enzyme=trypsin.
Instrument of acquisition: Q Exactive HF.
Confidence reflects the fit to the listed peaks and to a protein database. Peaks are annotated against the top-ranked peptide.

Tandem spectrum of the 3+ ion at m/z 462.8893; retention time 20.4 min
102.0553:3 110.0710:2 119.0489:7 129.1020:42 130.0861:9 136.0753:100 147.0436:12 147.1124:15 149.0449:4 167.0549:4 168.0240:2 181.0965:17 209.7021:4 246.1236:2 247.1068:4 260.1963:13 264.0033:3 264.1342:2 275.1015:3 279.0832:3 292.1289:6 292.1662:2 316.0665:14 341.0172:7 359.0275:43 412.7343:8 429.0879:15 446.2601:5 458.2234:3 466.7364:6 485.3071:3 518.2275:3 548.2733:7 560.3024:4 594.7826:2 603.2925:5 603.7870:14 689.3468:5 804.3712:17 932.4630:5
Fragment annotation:
| m/z | ion |
|---|---|
| 102.0553 | imm E |
| 129.1020 | y(1)-H2O |
| 130.0861 | y(1)-NH3 |
| 136.0753 | imm Y |
| 147.1124 | y(1) |
| 260.1963 | y(2) |
| 264.1342 | a(2) |
| 275.1015 | b(2)-NH3 |
| 292.1289 | b(2) |
| 292.1662 | internal YK |
| 446.2601 | y(4) |
| 458.2234 | y(8)-NH3++ |
| 466.7364 | y(8)++ |
| 548.2733 | y(9)++ |
| 560.3024 | y(5) |
| 603.2925 | y(10)-H2O++ |
| 603.7870 | y(10)-NH3++ |
| 689.3468 | y(6) |
| 804.3712 | y(7) |
| 932.4630 | y(8) |
Likeliest peptide: YQYKDENGELK, almost certain
PTMs: none; Elemental formula: C61H91N15O22; Calculated monoisotopic mass: 1385.6463 Da; Precursor mass error: -0.2 ppm; Matched intensity: 63%; Precursor neutral mass: 1385.646 Da; Order not shown by the fragments: Y1-Q2, G8-E9